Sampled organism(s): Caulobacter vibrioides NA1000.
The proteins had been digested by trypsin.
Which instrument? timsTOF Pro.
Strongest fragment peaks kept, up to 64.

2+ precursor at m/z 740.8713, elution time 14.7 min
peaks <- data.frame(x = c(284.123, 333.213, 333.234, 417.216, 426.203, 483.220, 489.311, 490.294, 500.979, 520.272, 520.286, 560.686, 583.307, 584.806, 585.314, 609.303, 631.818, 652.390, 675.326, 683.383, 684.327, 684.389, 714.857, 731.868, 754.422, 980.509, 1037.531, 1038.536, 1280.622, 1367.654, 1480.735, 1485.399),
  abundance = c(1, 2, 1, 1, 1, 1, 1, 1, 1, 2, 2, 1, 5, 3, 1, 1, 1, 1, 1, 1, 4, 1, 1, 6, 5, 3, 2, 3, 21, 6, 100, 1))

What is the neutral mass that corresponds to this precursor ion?
Mass (neutral) 1479.728 Da, computed as (m/z − 1.00728) × 2.

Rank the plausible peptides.
LSN(deam)GAGPEAGHGVSVK (0.98)

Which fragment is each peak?
284.123 internal GPE, 333.213 y_3+, 426.203 b_5-H2O+, 483.220 b_6-H2O+, 489.311 y_5+, 583.307 y_13++, 631.818 y_14-H2O++, 675.326 y_15-H2O++, 683.383 y_7+, 684.327 y_15++, 731.868 p-H2O++, 754.422 y_8+, 980.509 y_10+, 1037.531 y_11+, 1038.536 y_11+ iso1, 1280.622 y_14+, 1367.654 y_15+, 1480.735 p+

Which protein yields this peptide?
Bifunctional protein PutA (putA, A0A0H3C5Q1), residues 222 to 237.

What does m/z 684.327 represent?
The ion y_15++ gives the peak at m/z 684.327; it corresponds to the last 15 residues (SNGAGPEAGHGVSVK), charge 2+.

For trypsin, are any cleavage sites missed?
No missed cleavages.